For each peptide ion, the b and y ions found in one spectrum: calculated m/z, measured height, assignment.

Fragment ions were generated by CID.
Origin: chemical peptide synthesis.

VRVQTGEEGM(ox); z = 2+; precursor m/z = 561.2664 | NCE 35
166.053	14	y1
223.075	30	y2
256.177	21	b2
352.117	23	y3
355.245	13	b3
450.233	1	b8^2
478.743	10	b9^2
481.160	5	y4
483.304	100	b4
511.732	5	y9^2
538.181	49	y5
584.352	53	b5
639.229	78	y6
641.373	13	b6
767.288	10	y7
770.416	80	b7
866.356	35	y8
899.458	77	b8
956.480	52	b9

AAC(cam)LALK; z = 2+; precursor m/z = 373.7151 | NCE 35
143.081	22	b2
147.113	7	y1
260.197	9	y2
303.112	34	b3
331.234	7	y3
338.197	5	y6^2
416.196	3	b4
444.318	19	y4
487.233	7	b5
600.317	11	b6
604.349	100	y5
675.386	7	y6

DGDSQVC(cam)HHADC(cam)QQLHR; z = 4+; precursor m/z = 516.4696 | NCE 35
173.056	5	b2
175.119	3	y1
288.083	8	b3
312.178	11	y2
375.115	3	b4
388.849	2	y9^3
421.208	9	y6^2
425.262	15	y3
434.535	6	y10^3
478.722	4	y7^2
487.879	71	y11^3
503.173	20	b5
504.186	9	b13^3
520.902	4	y12^3
546.872	3	b14^3
553.320	6	y4
554.217	2	b10^2
563.588	14	y13^3
582.770	4	y9^2
584.567	2	b15^3
592.599	100	y14^3
602.242	3	b6
611.731	4	b11^2
630.941	80	y15^3
649.948	9	y16^3
651.299	6	y10^2
681.379	1	y5
691.746	5	b12^2
731.315	4	y11^2
755.775	8	b13^2
780.849	5	y12^2
819.805	7	b14^2
876.347	1	b15^2

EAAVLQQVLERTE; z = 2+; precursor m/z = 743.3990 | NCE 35
249.108	16	y2
272.124	5	b3
371.193	19	b4
405.209	31	y3
437.735	2	y7^2
484.277	16	b5
534.252	29	y4
558.306	2	y9^2
607.841	7	y10^2
612.335	11	b6
619.349	90	b11^2
643.359	4	y11^2
647.336	18	y5
669.872	100	b12^2
678.878	9	y12^2
839.462	38	b8
874.463	5	y7
952.546	38	b9
1002.521	5	y8
1081.589	25	b10
1115.605	3	y9
1237.690	37	b11
1338.738	1	b12

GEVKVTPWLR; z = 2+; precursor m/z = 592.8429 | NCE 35
175.119	1	y1
187.071	3	b2
286.140	4	b3
414.235	5	b4
450.277	31	y7^2
474.282	1	y3
499.811	84	y8^2
513.303	24	b5
564.332	11	y9^2
571.335	38	y4
614.351	8	b6
672.383	84	y5
771.451	100	y6
897.483	1	b8
899.546	16	y7
998.615	2	y8
1010.567	3	b9